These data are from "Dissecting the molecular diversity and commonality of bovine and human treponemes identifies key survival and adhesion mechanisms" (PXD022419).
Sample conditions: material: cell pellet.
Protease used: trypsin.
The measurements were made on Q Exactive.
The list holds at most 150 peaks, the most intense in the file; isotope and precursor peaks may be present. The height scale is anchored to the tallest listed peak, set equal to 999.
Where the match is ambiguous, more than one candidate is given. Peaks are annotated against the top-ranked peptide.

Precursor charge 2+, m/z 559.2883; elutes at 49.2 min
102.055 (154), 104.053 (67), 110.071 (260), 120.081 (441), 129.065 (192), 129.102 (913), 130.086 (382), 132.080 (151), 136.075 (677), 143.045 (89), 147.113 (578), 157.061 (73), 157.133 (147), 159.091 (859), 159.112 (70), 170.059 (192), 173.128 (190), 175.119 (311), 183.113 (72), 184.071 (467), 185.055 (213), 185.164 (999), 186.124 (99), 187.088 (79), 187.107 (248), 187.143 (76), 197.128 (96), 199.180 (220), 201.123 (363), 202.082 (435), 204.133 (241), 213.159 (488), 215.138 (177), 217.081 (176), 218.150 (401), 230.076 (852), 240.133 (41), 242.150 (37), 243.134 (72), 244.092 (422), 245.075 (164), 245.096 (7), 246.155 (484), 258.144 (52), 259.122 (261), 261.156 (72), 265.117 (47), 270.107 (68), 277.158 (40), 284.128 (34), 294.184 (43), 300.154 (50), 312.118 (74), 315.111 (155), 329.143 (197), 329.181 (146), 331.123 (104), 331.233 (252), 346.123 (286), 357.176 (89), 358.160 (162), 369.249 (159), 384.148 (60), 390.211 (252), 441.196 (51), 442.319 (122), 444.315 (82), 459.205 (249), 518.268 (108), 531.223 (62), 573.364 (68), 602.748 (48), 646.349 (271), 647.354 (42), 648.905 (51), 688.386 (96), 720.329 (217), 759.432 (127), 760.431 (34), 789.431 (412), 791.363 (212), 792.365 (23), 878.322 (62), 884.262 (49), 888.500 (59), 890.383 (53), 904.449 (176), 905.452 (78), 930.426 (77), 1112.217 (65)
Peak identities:
- 147.113: y1
- 218.150: y2
- 331.233: y3
- 444.315: y4
- 573.364: y5
- 688.386: y6
- 789.431: y7
- 888.500: y8
- 230.076: b2
- 329.143: b3
- 129.102: y1-H2O
- 130.086: y1-NH3
- 201.123: y2-NH3
- 312.118: b3-NH3
- 202.082: a2
- 346.123: int(TN[Deamidated]E)
- 358.160: int(N[Deamidated]EL)
- 459.205: int(TN[Deamidated]EL)
- 102.055: Imm-E
Putative peptide: NDVTN[Deamidated]ELLAK
P(correct): 0.98
Monoisotopic mass: 1116.5663 Da
Precursor mass error: -3.8 ppm
Intensity explained: 33%
Backbone bonds with an ion: 8 of 9
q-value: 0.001
Source protein: Arginine deiminase (arcA, A0AA87TEY8)
Measured neutral mass: 1116.562 Da